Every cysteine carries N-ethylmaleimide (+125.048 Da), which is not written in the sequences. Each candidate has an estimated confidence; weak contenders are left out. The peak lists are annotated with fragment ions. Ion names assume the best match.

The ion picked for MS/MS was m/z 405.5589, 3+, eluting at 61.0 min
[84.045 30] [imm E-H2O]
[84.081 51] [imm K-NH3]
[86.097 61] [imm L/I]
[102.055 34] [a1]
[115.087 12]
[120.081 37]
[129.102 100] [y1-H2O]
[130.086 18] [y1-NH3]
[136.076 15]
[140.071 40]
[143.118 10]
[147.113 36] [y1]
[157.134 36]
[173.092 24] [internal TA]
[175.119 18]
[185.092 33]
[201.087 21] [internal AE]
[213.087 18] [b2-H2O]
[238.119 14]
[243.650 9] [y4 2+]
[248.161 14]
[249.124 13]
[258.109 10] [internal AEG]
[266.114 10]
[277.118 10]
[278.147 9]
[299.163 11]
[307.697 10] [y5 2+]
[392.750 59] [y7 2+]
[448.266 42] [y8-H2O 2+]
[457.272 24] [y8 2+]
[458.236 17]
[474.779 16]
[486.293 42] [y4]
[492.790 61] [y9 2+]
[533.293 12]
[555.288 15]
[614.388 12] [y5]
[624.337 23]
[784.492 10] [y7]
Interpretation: ETAEGLKPLEK (99%)
Mods: none
Formula: C53H91N13O19
Share of listed intensity explained: 65%
Backbone bonds with an ion: 6 of 10
Source protein: Pyridoxal-dependent decarboxylase domain-containing protein 1 (Dmel\CG1486, Q9VRG8)
Position in protein: 468-478
Taxon: Drosophila melanogaster
Neutral mass: 1213.655 Da
Order not fixed by the main ion series: E1-T2, G5-L6, P8-E10

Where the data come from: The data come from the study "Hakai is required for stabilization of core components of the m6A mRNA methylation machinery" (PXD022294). Sample source (organism): Drosophila melanogaster. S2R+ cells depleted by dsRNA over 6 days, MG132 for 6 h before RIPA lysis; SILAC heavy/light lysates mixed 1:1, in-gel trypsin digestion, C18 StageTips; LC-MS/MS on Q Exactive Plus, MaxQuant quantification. Recorded for this sample: strain: S2R+; material: cells; genotype: control knockdown (lacZ dsRNA). Digestion of the proteins employed trypsin. The peptide ions were fragmented by HCD; the mass spectrometer was Q Exactive Plus.